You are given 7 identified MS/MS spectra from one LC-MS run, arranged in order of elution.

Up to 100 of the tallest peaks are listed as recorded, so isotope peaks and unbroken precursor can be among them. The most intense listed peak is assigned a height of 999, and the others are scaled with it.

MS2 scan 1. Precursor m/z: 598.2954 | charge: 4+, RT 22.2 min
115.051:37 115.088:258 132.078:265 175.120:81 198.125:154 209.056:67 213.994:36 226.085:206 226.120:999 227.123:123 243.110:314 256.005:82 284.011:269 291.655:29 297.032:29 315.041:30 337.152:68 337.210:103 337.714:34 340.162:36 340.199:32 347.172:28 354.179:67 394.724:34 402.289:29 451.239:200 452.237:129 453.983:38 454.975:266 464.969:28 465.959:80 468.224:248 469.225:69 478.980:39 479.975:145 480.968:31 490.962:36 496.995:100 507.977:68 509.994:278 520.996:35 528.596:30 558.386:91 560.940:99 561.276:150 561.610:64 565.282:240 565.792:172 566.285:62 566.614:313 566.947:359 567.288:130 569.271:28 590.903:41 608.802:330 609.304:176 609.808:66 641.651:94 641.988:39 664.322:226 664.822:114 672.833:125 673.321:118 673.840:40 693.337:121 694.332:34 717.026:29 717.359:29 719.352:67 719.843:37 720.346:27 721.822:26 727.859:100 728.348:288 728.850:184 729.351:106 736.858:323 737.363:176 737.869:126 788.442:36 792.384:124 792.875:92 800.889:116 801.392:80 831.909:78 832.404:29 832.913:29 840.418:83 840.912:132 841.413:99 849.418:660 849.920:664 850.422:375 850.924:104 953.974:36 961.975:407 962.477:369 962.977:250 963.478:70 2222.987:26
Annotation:
mz,ion
175.120,y1 +R
402.289,y3 +KV
558.386,y4 +R
337.210,y5 2+ +D
788.442,y6 +D
394.724,y6 2+
452.237,y7 2+ +D
608.802,y10 2+ +SPE
672.833,y11 2+ +Q
736.858,y12 2+ +Q
800.889,y13 2+ +Q
849.418,y14 2+ +P
566.614,y14 3+
961.975,y16 2+ +PQ
641.651,y16 3+
243.110,b2 +NQ
340.162,b3 +P
468.224,b4 +Q
693.337,b6 +PQ
664.322,y11-NH3 2+
727.859,y12-H2O 2+
728.348,y12-NH3 2+
792.384,y13-NH3 2+
840.418,y14-H2O 2+
840.912,y14-NH3 2+
226.085,b2-NH3
198.125,internal QP-CO
226.120,internal QP
354.179,internal QPQ
569.271,internal PQQQS
227.123,internal QP 13C
337.714,y5 2+ 13C
469.225,b4 13C
566.947,y14 3+ 13C
609.304,y10 2+ 13C
609.808,y10 2+ 13C2
641.988,y16 3+ 13C
664.822,y11-NH3 2+ 13C
728.850,y12-NH3 2+ 13C
729.351,y12-NH3 2+ 13C2
737.363,y12 2+ 13C
737.869,y12 2+ 13C2
801.392,y13 2+ 13C
841.413,y14-NH3 2+ 13C
849.920,y14 2+ 13C
850.422,y14 2+ 13C2
850.924,y14 2+ 13C3
962.477,y16 2+ 13C
962.977,y16 2+ 13C2
963.478,y16 2+ 13C3
Possible identities:
* NQPQPQPQQQSPEDDDRKVR: 99%

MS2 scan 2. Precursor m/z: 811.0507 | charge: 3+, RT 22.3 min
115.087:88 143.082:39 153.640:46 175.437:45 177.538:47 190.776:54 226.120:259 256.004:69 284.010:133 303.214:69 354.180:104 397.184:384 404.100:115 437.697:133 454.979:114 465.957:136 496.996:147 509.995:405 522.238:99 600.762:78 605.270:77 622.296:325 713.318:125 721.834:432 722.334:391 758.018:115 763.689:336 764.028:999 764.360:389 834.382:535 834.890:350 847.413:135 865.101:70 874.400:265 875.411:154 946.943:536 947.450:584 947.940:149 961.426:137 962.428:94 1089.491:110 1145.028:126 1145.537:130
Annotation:
mz,ion
303.214,y2 +RK
874.400,y7
437.697,y7 2+
961.426,y8 +S
1089.491,y9 +Q
721.834,y12 2+ +PQQ
834.382,y14 2+ +PQ
946.943,y16 2+ +PQ
1145.028,y20 2+
763.689,y20 3+
143.082,b2 +AA
600.762,y10-NH3 2+
713.318,y12-NH3 2+
522.238,b6-NH3
115.087,a2
226.120,internal QP
354.180,internal QPQ
397.184,internal PGNQ
622.296,internal PGNQPQ
722.334,y12 2+ 13C
834.890,y14 2+ 13C
875.411,y7 13C
947.450,y16 2+ 13C
962.428,y8 13C
1145.537,y20 2+ 13C
Possible identities:
* AAPGNQPQPQPQQQSPEDDDRK: 90%

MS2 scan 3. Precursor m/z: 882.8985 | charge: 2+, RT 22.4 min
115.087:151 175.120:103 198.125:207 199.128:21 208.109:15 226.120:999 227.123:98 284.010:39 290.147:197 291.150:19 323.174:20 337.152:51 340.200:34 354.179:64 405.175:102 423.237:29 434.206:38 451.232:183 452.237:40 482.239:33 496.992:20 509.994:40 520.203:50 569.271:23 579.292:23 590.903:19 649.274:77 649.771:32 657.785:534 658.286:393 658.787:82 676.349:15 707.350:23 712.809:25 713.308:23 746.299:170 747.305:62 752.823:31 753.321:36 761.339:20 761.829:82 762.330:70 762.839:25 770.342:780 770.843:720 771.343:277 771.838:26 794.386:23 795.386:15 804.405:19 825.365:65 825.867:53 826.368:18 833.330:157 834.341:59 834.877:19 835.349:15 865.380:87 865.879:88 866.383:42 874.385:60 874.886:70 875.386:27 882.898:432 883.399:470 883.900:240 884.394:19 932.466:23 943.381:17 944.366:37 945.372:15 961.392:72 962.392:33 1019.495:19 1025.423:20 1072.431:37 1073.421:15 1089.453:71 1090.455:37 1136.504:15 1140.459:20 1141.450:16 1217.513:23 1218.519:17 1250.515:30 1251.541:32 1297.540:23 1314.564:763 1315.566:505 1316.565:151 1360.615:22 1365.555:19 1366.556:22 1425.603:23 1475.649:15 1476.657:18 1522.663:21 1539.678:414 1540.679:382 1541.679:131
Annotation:
mz,ion
175.120,y1 +R
290.147,y2 +D
405.175,y3 +D
520.203,y4 +D
746.299,y6 +PE
833.330,y7 +S
961.392,y8 +Q
1089.453,y9 +Q
1217.513,y10 +Q
1314.564,y11 +P
657.785,y11 2+
1539.678,y13 +PQ
770.342,y13 2+
226.120,b2 +PQ
323.174,b3 +P
451.232,b4 +Q
676.349,b6 +PQ
804.405,b7 +Q
932.466,b8 +Q
1019.495,b9 +S
1360.615,b12 +PED
1475.649,b13 +D
943.381,y8-H2O
944.366,y8-NH3
1072.431,y9-NH3
1297.540,y11-NH3
649.274,y11-NH3 2+
1425.603,y12-NH3
712.809,y12-H2O 2+
1522.663,y13-NH3
761.339,y13-H2O 2+
761.829,y13-NH3 2+
825.365,y14-H2O 2+
208.109,b2-H2O
434.206,b4-NH3
198.125,a2
423.237,a4
874.385,precursor-NH3 2+
882.898,precursor 2+
354.179,internal QPQ
482.239,internal QPQQ
569.271,internal PQQQS
579.292,internal PQPQQ
707.350,internal PQPQQQ
199.128,a2 13C
227.123,b2 13C
291.150,y2 13C
452.237,b4 13C
649.771,y11-NH3 2+ 13C
658.286,y11 2+ 13C
658.787,y11 2+ 13C2
713.308,y12-H2O 2+ 13C
747.305,y6 13C
762.330,y13-NH3 2+ 13C
770.843,y13 2+ 13C
771.343,y13 2+ 13C2
825.867,y14-H2O 2+ 13C
826.368,y14-H2O 2+ 13C2
834.341,y7 13C
835.349,y7 13C2
874.886,precursor-NH3 2+ 13C
875.386,precursor-NH3 2+ 13C2
883.399,precursor 2+ 13C
883.900,precursor 2+ 13C2
884.394,precursor 2+ 13C3
945.372,y8-NH3 13C
962.392,y8 13C
1090.455,y9 13C
1218.519,y10 13C
1315.566,y11 13C
1316.565,y11 13C2
1476.657,b13 13C
1540.679,y13 13C
1541.679,y13 13C2
Possible identities:
* PQPQPQQQSPEDDDR: 99%

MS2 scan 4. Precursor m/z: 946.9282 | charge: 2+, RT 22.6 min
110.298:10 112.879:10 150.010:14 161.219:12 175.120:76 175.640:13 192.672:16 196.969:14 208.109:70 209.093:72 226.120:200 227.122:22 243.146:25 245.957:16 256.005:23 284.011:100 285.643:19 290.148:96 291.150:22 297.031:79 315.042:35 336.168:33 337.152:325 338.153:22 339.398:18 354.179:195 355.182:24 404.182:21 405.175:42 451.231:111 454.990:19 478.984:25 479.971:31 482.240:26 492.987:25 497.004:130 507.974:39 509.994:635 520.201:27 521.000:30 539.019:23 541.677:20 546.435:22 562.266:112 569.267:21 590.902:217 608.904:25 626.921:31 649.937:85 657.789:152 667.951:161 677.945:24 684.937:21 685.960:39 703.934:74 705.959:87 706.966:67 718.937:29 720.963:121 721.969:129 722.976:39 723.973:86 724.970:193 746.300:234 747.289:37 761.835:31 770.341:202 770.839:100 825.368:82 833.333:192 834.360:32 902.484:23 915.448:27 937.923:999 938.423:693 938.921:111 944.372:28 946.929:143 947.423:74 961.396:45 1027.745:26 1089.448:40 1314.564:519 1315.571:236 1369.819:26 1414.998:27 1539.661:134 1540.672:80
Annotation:
mz,ion
175.120,y1 +R
290.148,y2 +D
405.175,y3 +D
520.201,y4 +D
746.300,y6 +PE
833.333,y7 +S
961.396,y8 +Q
1089.448,y9 +Q
1314.564,y11 +PQ
657.789,y11 2+
1539.661,y13 +PQ
770.341,y13 2+
834.360,y14 2+ +Q
226.120,b2 +QP
354.179,b3 +Q
451.231,b4 +P
944.372,y8-NH3
761.835,y13-NH3 2+
825.368,y14-H2O 2+
208.109,b2-H2O
209.093,b2-NH3
336.168,b3-H2O
337.152,b3-NH3
562.266,b5-NH3
915.448,b8-NH3
937.923,precursor-H2O 2+
946.929,precursor 2+
482.240,internal QPQQ
569.267,internal PQQQS
227.122,b2 13C
291.150,y2 13C
338.153,b3-NH3 13C
355.182,b3 13C
770.839,y13 2+ 13C
938.423,precursor-H2O 2+ 13C
938.921,precursor-H2O 2+ 13C2
947.423,precursor 2+ 13C
1315.571,y11 13C
1540.672,y13 13C
Possible identities:
* QPQPQPQQQSPEDDDR: 99%

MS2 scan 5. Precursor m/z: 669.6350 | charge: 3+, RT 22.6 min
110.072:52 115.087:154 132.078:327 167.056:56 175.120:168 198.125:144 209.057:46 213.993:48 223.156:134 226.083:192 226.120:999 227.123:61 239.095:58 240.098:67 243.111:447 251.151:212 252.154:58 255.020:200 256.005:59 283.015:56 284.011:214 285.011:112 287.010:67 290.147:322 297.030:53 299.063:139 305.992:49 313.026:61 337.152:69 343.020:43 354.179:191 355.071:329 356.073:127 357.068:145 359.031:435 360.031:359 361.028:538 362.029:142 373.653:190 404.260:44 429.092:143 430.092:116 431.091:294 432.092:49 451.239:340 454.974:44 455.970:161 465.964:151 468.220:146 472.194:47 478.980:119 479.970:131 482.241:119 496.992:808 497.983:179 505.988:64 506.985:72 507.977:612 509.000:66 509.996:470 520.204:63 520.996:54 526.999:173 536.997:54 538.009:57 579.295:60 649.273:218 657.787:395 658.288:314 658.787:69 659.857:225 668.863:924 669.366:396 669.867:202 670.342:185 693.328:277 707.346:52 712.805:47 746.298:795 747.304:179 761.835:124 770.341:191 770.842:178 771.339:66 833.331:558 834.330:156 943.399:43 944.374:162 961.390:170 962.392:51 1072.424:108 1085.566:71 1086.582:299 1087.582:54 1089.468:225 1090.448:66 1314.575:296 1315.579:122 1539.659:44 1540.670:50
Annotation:
mz,ion
175.120,y1 +R
290.147,y2 +D
520.204,y4 +DD
746.298,y6 +PE
373.653,y6 2+
833.331,y7 +S
961.390,y8 +Q
1314.575,y11 +PQQ
657.787,y11 2+
1539.659,y13 +PQ
770.341,y13 2+
243.111,b2 +NQ
468.220,b4 +PQ
693.328,b6 +PQ
944.374,y8-NH3
472.194,y8-H2O 2+
1072.424,y9-NH3
649.273,y11-NH3 2+
712.805,y12-H2O 2+
761.835,y13-NH3 2+
226.083,b2-NH3
354.179,internal QPQ
482.241,internal QPQQ
579.295,internal PQPQQ
707.346,internal PQPQQQ
658.288,y11 2+ 13C
658.787,y11 2+ 13C2
747.304,y6 13C
770.842,y13 2+ 13C
771.339,y13 2+ 13C2
834.330,y7 13C
962.392,y8 13C
1315.579,y11 13C
1540.670,y13 13C
Possible identities:
* NQPQPQPQQQSPEDDDR: 99%

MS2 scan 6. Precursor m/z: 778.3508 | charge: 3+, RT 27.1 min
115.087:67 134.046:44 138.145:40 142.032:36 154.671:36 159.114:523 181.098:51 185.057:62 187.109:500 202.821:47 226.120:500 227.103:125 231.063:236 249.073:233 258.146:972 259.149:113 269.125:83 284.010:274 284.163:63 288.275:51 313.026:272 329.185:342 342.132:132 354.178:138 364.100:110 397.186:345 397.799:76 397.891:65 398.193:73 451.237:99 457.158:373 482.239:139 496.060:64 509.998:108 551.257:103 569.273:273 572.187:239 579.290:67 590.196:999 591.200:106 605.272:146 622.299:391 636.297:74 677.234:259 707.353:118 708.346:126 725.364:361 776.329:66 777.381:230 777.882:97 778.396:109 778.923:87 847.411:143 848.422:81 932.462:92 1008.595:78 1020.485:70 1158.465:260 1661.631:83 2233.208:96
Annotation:
mz,ion
134.046,y1 +D
249.073,y2 +D
364.100,y3 +D
590.196,y5 +PE
677.234,y6 +S
1158.465,y10
187.109,b2 +SV
258.146,b3 +A
329.185,b4 +A
725.364,b8
231.063,y2-H2O
572.187,y5-H2O
579.290,b7-H2O
707.353,b8-H2O
932.462,b10-H2O
159.114,a2
226.120,internal QP
227.103,internal PE
269.125,internal PGN
342.132,internal PED
354.178,internal QPQ
397.186,internal PGNQ
457.158,internal PEDD
482.239,internal QPQQ
569.273,internal PQQQS
622.299,internal PGNQPQ
259.149,b3 13C
398.193,internal PGNQ 13C
591.200,y5 13C
Possible identities:
* SVAAPGNQPQPQPQQQSPEDDD: 90%

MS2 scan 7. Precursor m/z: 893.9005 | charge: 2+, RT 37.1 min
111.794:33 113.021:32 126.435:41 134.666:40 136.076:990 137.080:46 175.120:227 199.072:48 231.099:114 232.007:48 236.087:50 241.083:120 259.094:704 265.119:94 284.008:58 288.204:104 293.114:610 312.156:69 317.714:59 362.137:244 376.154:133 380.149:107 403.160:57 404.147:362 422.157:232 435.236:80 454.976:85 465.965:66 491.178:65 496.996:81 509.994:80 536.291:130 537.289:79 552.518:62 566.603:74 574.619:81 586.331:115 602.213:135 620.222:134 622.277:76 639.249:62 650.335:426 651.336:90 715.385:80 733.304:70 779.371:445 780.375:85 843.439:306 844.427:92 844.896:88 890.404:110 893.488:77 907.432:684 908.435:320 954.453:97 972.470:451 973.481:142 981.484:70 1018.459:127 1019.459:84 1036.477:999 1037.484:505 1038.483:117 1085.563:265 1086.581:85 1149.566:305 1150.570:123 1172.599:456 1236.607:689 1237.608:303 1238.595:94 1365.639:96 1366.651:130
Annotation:
mz,ion
175.120,y1 +R
288.204,y2 +L
435.236,y3 +M[Oxidation]
536.291,y4 +T
650.335,y5 +N
779.371,y6 +E
907.432,y7 +Q
1036.477,y8 +E
1149.566,y9 +L
1236.607,y10 +S
1365.639,y11 +E
259.094,b2 +EE
422.157,b3 +Y
586.331,y5-CH4SO
843.439,y7-CH4SO
890.404,y7-NH3
1018.459,y8-H2O
1085.563,y9-CH4SO
1172.599,y10-CH4SO
241.083,b2-H2O
404.147,b3-H2O
620.222,b5-H2O
733.304,b6-H2O
231.099,a2
265.119,internal EY-CO
293.114,internal EY
362.137,internal YES-H2O
380.149,internal YES
136.076,immonium Y
137.080,immonium Y 13C
651.336,y5 13C
780.375,y6 13C
908.435,y7 13C
1019.459,y8-H2O 13C
1037.484,y8 13C
1038.483,y8 13C2
1150.570,y9 13C
1237.608,y10 13C
1366.651,y11 13C
Possible identities:
* EEYESLEQENTM[Oxidation]LR: 99%

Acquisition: Biological source: Homo sapiens. The spectra were recorded with HCD fragmentation.